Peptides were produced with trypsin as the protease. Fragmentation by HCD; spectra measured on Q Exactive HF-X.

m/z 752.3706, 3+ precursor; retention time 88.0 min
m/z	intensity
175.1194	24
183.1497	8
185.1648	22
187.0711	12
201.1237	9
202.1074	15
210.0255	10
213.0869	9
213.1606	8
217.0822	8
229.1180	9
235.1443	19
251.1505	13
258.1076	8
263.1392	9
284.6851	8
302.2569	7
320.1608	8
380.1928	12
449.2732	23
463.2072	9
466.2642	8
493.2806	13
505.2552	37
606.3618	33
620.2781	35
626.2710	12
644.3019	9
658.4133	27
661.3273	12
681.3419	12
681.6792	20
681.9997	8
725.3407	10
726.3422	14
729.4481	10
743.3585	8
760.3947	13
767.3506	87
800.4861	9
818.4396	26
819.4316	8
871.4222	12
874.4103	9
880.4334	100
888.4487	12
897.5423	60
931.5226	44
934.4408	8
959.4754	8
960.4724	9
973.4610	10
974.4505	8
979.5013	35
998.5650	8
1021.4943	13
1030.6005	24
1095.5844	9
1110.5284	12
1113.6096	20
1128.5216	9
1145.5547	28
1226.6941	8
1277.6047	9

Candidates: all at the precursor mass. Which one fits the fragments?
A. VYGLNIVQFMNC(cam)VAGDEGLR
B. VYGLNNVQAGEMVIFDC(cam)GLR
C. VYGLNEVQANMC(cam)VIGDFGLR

B fits best. b and y ions matched: 3 for A, 14 for B and 3 for C.

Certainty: very high, 99%
Ions assigned:
* 175.1194 = y1+
* 185.1648 = int VI-CO
* 187.0711 = int GE
* 213.1606 = int VI
* 235.1443 = a2+
* 258.1076 = int AGE
* 263.1392 = b2+
* 320.1608 = b3+
* 505.2552 = y4+
* 620.2781 = y5+
* 644.3019 = b6-NH3+
* 661.3273 = b6+
* 743.3585 = b7-NH3+
* 760.3947 = b7+
* 767.3506 = y6+
* 871.4222 = b8-NH3+
* 880.4334 = y7+
* 888.4487 = b8+
* 959.4754 = b9+
* 960.4724 = b9+ M+1
* 979.5013 = y8+
* 1110.5284 = y9+
* 1128.5216 = b11-NH3+
* 1145.5547 = b11+
Probably co-isolated: LHEILPDLVLDTPAAPSLLTK/3 at m/z 752.77, with b2+ 251.1505, b3+ 380.1928, b5+ 606.3618, y6+ 658.4133, y7+ 729.4481, y8+ 800.4861, b7+ 818.4396, y9+ 897.5423, b8+ 931.5226, y11+ 1113.6096, y12+ 1226.6941